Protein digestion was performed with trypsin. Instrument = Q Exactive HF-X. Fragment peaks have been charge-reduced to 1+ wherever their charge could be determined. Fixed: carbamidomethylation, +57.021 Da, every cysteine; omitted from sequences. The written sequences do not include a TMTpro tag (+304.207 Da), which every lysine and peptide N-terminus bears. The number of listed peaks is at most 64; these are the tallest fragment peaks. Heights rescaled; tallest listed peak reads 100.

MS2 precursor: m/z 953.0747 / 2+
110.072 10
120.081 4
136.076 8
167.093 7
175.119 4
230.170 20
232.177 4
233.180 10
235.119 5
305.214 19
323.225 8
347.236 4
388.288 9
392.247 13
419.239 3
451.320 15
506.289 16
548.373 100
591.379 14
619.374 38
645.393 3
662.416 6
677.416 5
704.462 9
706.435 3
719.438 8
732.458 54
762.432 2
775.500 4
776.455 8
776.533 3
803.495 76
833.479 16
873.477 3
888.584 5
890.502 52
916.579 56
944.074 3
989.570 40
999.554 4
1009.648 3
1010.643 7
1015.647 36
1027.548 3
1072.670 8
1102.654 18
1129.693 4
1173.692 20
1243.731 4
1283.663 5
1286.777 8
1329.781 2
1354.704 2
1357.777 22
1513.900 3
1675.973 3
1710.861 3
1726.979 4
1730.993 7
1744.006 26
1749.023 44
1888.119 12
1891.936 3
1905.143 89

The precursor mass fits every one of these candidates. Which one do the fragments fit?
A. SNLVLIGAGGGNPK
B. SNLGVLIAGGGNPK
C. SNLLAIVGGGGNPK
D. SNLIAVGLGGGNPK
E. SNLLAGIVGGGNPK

Choose C, SNLLAIVGGGGNPK. A count of matched b and y ions gives 15 for A, 15 for B, 23 for C, 19 for D and 19 for E.

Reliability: very high, 99%
Peak identities: [(548.373, "y_2"), (1905.143, "precursor"), (803.495, "b_5"), (916.579, "b_6"), (732.458, "b_4"), (890.502, "y_7"), (989.570, "y_8"), (619.374, "b_3"), (1015.647, "b_7"), (1357.777, "b_12"), (1173.692, "y_10"), (305.214, "cleaved tag"), (1102.654, "y_9"), (833.479, "y_6"), (506.289, "b_2"), (451.320, "y_1"), (591.379, "a_3"), (392.247, "b_1"), (704.462, "a_4"), (1072.670, "b_8"), (719.438, "y_4"), (1286.777, "y_11"), (776.455, "y_5"), (662.416, "y_3"), (888.584, "a_6"), (775.500, "a_5"), (1243.731, "b_11"), (1129.693, "b_9"), (944.074, "precursor-H2O^2+"), (873.477, "y_7-NH3"), (645.393, "y_3-NH3"), (1513.900, "y_13"), (1329.781, "a_12")]